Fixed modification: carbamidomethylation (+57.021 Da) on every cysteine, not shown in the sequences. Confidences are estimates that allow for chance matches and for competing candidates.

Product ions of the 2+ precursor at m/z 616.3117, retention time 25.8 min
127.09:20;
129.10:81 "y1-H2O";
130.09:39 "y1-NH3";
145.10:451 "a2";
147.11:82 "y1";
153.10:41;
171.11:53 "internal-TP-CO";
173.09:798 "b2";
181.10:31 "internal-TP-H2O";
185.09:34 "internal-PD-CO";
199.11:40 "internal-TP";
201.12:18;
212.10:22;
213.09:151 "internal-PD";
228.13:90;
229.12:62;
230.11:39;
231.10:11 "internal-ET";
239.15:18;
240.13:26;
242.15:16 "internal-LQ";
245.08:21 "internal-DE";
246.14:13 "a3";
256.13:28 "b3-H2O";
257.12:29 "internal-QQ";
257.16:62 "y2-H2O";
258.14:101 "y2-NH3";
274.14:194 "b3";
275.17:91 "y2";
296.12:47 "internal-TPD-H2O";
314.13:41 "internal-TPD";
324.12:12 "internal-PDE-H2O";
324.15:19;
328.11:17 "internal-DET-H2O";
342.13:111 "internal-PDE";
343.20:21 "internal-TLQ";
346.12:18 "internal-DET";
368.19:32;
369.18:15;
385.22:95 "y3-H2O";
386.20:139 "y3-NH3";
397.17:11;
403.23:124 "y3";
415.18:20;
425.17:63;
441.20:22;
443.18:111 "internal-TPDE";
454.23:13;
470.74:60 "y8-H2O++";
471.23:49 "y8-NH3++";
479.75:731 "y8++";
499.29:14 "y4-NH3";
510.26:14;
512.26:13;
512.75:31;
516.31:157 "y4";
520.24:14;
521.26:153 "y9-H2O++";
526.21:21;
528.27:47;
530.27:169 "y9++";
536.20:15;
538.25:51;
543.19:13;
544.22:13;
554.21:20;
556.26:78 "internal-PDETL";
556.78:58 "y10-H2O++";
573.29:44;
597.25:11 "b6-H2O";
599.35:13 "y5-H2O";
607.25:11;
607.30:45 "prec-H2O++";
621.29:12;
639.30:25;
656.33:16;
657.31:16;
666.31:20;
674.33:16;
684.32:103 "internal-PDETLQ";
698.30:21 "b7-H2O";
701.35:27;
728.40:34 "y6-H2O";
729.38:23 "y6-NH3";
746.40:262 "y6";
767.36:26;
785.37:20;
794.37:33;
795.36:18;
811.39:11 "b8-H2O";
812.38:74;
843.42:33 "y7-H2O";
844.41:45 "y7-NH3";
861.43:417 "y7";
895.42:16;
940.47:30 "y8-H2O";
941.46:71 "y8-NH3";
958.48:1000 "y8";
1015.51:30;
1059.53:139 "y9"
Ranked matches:
#1 TATPDETLQQK 0.99
Calculated monoisotopic mass: 1230.6092 Da | Precursor mass error: -0.3 ppm | Share of listed intensity explained: 85% | Bonds covered: 8 of 10 | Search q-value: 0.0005 | Residues the ladder does not order: T1-A2, E6-T7

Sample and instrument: Proteins were cut into peptides with trypsin. Instrument for these spectra: Orbitrap Fusion.